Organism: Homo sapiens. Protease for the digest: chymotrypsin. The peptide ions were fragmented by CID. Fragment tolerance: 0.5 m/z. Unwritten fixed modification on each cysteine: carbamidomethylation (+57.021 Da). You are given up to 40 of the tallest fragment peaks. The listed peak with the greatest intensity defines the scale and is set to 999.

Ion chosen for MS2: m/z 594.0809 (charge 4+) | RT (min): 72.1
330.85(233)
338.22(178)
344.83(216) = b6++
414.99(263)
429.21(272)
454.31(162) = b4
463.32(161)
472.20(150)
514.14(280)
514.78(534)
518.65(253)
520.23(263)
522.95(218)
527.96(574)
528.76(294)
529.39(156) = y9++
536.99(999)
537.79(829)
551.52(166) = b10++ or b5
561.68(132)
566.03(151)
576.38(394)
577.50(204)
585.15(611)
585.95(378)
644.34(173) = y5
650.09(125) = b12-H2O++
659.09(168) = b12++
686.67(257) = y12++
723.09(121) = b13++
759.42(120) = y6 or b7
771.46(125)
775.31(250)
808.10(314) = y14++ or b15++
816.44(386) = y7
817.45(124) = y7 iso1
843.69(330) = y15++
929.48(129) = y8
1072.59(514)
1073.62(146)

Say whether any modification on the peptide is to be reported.
No modification to report.

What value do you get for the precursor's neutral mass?
Result 2372.294 Da; calc: (m/z − 1.00728) × 4.

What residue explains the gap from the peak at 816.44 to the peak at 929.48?
They sit 113.04 apart, and that matches leucine or isoleucine (L/I) (residue mass 113.08).

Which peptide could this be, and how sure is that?
ARLLPHANEVSQKIGDNLREL
Probability correct: 99%
Close rivals: none